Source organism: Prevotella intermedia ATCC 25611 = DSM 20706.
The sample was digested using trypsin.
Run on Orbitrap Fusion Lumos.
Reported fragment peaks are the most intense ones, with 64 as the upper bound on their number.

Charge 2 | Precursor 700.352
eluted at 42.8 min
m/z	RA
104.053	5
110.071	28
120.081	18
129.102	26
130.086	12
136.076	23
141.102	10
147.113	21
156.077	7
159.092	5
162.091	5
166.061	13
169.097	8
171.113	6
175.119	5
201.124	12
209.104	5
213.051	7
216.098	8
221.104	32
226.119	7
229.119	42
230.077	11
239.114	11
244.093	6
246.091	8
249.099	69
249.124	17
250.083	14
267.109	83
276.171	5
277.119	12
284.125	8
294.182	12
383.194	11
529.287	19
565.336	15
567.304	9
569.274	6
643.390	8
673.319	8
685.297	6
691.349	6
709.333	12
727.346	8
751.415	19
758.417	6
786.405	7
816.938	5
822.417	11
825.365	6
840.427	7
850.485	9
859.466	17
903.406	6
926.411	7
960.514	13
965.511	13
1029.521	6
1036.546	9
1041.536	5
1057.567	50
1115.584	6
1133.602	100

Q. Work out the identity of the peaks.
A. imm H 110.071, imm F 120.081, y1-H2O 129.102, y1-NH3 130.086, int. PA-CO 141.102, y1 147.113, imm W 159.092, int. PA 169.097, a2 239.114, b2-H2O 249.099, b2 267.109, y2-H2O 276.171, int. PAD 284.125, y2 294.182, int. PADV 383.194, y5 565.336, y10++ 567.304, int. PADVW 569.274, parent-H2O++ 691.349, y6 751.415, y7 850.485, y8 965.511, y9 1036.546, y10-H2O 1115.584, y10 1133.602

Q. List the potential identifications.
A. EHPADVWGTIFK (0.99)

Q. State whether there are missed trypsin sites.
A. Zero.

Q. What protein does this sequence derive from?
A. MotA/TolQ/ExbB proton channel family protein (CLI71_07610, A0A0H5B5E1), residues 55 to 66; the same sequence is also encoded elsewhere (other genes: 1).

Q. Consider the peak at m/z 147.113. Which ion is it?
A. That's y1 at m/z 147.113, in other words the last residue (K), charge 1+.

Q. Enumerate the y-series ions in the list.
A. y1, y2, y5, y6, y7, y8, y9 and y10.